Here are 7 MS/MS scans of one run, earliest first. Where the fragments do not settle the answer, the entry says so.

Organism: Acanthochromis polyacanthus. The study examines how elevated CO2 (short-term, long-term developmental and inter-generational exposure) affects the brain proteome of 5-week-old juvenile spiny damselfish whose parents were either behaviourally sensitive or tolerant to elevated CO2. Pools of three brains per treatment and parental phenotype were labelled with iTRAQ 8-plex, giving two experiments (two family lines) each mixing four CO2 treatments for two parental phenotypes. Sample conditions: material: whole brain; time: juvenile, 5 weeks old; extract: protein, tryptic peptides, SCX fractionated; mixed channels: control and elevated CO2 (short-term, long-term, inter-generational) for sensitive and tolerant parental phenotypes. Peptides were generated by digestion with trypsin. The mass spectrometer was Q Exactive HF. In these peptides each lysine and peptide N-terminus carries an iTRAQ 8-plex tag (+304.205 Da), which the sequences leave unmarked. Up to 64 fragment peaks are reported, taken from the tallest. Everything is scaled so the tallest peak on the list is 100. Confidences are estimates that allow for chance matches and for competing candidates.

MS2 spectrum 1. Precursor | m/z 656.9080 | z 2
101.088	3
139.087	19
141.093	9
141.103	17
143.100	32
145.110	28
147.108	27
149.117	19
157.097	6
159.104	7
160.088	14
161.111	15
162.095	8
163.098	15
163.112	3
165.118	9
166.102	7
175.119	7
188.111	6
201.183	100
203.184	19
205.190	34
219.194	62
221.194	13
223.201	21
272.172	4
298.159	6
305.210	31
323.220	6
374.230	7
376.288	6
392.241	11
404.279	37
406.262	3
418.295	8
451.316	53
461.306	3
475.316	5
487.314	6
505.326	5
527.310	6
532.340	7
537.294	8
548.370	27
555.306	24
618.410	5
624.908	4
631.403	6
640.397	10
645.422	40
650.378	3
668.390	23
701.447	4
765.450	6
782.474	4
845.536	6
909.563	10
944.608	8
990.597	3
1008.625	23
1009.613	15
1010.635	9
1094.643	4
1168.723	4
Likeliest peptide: GLLGLRHSR
Probability correct: 30%
Competing matches: IGGLTDK picked at isotope +1 (confidence 5%); none of these (confidence 65%)
Peak labels (top candidate):
101.088	3	unassigned
139.087	19	unassigned
141.093	9	unassigned
141.103	17	unassigned
143.100	32	unassigned
145.110	28	unassigned
147.108	27	unassigned
149.117	19	unassigned
157.097	6	unassigned
159.104	7	unassigned
160.088	14	unassigned
161.111	15	unassigned
162.095	8	unassigned
163.098	15	unassigned
163.112	3	unassigned
165.118	9	unassigned
166.102	7	unassigned
175.119	7	y1
188.111	6	unassigned
201.183	100	unassigned
203.184	19	unassigned
205.190	34	unassigned
219.194	62	unassigned
221.194	13	unassigned
223.201	21	unassigned
272.172	4	unassigned
298.159	6	unassigned
305.210	31	whole tag
323.220	6	unassigned
374.230	7	unassigned
376.288	6	unassigned
392.241	11	unassigned
404.279	37	unassigned
406.262	3	unassigned
418.295	8	unassigned
451.316	53	unassigned
461.306	3	unassigned
475.316	5	b2
487.314	6	unassigned
505.326	5	unassigned
527.310	6	unassigned
532.340	7	unassigned
537.294	8	y4-H2O
548.370	27	unassigned
555.306	24	y4
618.410	5	unassigned
624.908	4	unassigned
631.403	6	unassigned
640.397	10	unassigned
645.422	40	b4
650.378	3	y5-H2O
668.390	23	y5
701.447	4	unassigned
765.450	6	unassigned
782.474	4	unassigned
845.536	6	unassigned
909.563	10	unassigned
944.608	8	unassigned
990.597	3	unassigned
1008.625	23	unassigned
1009.613	15	unassigned
1010.635	9	unassigned
1094.643	4	unassigned
1168.723	4	unassigned

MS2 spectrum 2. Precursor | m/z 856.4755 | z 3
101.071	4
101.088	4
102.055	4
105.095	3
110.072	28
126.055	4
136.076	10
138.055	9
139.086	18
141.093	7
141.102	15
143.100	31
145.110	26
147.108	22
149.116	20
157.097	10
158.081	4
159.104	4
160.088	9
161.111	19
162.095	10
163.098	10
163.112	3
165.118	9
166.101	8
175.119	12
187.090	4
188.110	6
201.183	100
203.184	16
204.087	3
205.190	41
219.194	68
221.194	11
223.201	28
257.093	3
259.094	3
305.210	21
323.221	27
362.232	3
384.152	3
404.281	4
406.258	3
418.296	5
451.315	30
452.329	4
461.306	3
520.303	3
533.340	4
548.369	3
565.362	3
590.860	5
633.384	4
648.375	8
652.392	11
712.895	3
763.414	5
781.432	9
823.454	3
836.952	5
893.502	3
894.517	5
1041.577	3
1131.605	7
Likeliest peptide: no confident match

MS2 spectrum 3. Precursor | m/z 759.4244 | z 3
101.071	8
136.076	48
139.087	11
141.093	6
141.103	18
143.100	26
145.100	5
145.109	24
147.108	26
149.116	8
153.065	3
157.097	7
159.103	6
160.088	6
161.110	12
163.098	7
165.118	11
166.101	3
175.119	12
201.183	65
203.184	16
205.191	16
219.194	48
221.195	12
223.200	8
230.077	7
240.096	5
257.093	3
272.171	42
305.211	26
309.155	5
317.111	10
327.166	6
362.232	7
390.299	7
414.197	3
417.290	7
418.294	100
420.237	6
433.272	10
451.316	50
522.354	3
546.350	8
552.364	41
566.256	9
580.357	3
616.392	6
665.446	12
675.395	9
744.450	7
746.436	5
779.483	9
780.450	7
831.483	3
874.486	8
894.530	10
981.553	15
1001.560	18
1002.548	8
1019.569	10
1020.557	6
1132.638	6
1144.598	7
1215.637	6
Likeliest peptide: unidentified

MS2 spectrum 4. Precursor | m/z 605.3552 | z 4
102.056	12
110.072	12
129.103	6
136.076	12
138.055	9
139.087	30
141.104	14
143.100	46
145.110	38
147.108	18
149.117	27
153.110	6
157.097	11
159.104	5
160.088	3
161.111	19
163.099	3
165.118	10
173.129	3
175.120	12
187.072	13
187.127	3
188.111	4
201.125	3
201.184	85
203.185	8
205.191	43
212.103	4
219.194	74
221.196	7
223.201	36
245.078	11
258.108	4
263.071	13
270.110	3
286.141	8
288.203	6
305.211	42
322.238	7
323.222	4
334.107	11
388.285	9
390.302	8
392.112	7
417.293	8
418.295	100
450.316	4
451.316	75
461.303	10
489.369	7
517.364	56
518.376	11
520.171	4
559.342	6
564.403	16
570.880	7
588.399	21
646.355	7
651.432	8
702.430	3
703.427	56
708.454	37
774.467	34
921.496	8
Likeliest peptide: no reliable match

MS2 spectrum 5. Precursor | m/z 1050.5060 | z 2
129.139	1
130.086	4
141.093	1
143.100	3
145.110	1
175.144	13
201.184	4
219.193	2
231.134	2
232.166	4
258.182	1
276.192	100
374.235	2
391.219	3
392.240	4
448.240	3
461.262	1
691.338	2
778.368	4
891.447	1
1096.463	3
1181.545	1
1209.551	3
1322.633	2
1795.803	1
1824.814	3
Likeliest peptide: none found

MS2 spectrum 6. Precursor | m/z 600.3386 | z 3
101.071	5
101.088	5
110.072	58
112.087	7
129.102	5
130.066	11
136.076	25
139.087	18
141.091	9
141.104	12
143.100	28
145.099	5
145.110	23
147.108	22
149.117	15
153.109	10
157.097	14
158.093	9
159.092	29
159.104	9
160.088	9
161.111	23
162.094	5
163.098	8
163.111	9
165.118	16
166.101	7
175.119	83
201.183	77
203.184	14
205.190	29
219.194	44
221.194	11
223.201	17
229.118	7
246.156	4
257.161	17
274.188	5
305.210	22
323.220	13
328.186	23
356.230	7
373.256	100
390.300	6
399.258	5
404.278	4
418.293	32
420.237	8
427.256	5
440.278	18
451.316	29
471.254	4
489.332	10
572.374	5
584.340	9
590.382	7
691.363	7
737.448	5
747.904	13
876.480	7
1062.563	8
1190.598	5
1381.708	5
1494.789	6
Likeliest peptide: unassigned

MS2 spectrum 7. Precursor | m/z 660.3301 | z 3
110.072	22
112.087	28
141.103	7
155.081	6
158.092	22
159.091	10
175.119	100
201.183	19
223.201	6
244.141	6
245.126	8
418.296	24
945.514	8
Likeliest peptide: unassigned